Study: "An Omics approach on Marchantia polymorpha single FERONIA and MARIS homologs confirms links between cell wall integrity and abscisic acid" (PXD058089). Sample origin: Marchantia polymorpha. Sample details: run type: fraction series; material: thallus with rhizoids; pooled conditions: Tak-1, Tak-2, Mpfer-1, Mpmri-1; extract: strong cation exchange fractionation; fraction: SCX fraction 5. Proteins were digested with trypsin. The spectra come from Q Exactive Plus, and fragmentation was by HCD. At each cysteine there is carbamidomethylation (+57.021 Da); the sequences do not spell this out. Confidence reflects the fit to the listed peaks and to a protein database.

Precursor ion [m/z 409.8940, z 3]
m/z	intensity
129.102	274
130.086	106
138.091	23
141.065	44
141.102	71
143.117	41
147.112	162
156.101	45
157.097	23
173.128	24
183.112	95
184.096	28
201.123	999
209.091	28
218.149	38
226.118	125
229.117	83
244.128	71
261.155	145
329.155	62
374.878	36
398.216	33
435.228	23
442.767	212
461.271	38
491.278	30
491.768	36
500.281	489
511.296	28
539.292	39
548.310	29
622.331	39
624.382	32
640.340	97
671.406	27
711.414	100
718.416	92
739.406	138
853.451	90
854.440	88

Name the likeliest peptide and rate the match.
1. DLDGRPITVNK | secure, 99%

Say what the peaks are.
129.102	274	y1-H2O
130.086	106	y1-NH3
138.091	23	?
141.065	44	?
141.102	71	?
143.117	41	?
147.112	162	y1
156.101	45	?
157.097	23	?
173.128	24	?
183.112	95	?
184.096	28	?
201.123	999	a2
209.091	28	?
218.149	38	?
226.118	125	?
229.117	83	b2
244.128	71	y2-NH3
261.155	145	y2
329.155	62	DGR internal
374.878	36	?
398.216	33	?
435.228	23	?
442.767	212	y8^2
461.271	38	y4
491.278	30	y9-H2O^2
491.768	36	y9-NH3^2
500.281	489	y9^2
511.296	28	?
539.292	39	?
548.310	29	y10-NH3^2
622.331	39	?
624.382	32	?
640.340	97	?
671.406	27	y6
711.414	100	?
718.416	92	?
739.406	138	?
853.451	90	?
854.440	88	?

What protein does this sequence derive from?
Uncharacterized protein (AXG93_1175s1590, A0A176VMH6), residues 116 to 126 (shared; other genes: 1).

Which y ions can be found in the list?
y1, y2, y4, y6, y8 and y9.